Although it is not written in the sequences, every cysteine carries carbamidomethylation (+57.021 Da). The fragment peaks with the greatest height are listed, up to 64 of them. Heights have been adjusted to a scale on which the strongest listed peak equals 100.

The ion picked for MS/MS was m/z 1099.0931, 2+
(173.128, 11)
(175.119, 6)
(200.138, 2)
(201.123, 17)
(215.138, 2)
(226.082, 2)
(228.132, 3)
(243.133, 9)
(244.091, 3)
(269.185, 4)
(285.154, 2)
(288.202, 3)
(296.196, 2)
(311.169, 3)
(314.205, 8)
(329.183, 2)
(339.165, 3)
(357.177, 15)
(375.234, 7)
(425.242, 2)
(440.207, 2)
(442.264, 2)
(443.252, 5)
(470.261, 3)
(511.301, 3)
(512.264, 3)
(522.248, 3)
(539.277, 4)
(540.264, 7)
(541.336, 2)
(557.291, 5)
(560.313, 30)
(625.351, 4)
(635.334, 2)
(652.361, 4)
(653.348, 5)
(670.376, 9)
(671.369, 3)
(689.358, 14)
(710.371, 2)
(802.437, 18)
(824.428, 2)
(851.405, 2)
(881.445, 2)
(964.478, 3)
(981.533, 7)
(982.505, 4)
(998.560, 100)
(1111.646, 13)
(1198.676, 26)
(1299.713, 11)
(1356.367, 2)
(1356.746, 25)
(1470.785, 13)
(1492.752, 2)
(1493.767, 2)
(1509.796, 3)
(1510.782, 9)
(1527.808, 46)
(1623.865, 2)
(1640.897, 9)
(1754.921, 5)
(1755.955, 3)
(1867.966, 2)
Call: TVLENLGNGTSLPVLEGQSLR
Est. probability: 99%
Elemental formula: C94H161N27O33; Precursor error: -1.5 ppm; Share of listed intensity explained: 91%; Cleavages seen: 17 of 20
What each peak is:
y1	175.119
y2	288.202
y3	375.234
y5	560.313
y6	689.358
y7	802.437
y9	998.560
y10	1111.646
y11	1198.676
y12	1299.713
y13	1356.746
y14	1470.785
y15	1527.808
y16	1640.897
y17	1754.921
b2	201.123
b3	314.205
b4	443.252
b5	557.291
b6	670.376
y9-NH3	981.533
y15-H2O	1509.796
y15-NH3	1510.782
y16-NH3	1623.865
b3-H2O	296.196
b4-H2O	425.242
b5-H2O	539.277
b5-NH3	540.264
b6-H2O	652.361
b6-NH3	653.348
b7-NH3	710.371
a2	173.128
NL-CO internal	200.138
LE-CO internal	215.138
EN-H2O internal	226.082
NL internal	228.132
LE internal	243.133
EN internal	244.091
NLG internal	285.154
QSL-H2O internal	311.169
QSL internal	329.183
LEN-H2O internal	339.165
LEN internal	357.177
LENL internal	470.261

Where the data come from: Fragmentation mode: HCD. No biological sample was used; the peptides were synthesised.